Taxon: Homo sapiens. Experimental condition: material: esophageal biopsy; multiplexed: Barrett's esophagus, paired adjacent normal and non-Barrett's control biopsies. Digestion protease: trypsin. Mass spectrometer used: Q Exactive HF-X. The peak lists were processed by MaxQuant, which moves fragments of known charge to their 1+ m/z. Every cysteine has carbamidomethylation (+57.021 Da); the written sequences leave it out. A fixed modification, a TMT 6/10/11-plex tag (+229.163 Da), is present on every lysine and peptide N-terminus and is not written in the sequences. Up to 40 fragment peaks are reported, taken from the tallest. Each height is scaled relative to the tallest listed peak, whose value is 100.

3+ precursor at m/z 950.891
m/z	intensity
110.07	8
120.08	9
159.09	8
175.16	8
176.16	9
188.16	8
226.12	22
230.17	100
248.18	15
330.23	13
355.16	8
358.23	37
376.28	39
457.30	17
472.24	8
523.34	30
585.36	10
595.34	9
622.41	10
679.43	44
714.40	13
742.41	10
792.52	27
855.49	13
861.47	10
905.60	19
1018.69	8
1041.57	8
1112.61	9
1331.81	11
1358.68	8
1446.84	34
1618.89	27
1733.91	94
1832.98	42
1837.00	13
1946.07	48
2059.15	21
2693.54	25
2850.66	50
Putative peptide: QVQEFLKDGDDVIIIGVFK (firm)
Calculated monoisotopic mass: 2849.6511 Da | Backbone bonds with an ion: 16 of 18 | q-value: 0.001 | Protein match: Protein disulfide-isomerase A4 (PDIA4, P13667) | Location: 295-313 | Protein's organism: Homo sapiens | Neutral mass: 2849.651 Da | Order taken from the database: L6-K7, G9-D10
Fragment ions: 120.08 Imm-F, 230.17 tag ion, 330.23 a1+, 358.23 b1+, 376.28 y1+, 457.30 b2+, 523.34 y2+, 585.36 b3+, 622.41 y3+, 679.43 y4+, 714.40 b4+, 792.52 y5+, 861.47 b5+, 905.60 y6+, 1018.69 y7+, 1331.81 b7+, 1446.84 b8+, 1618.89 b10+, 1733.91 b11+, 1832.98 b12+, 1946.07 b13+, 2059.15 b14+, 2850.66 p+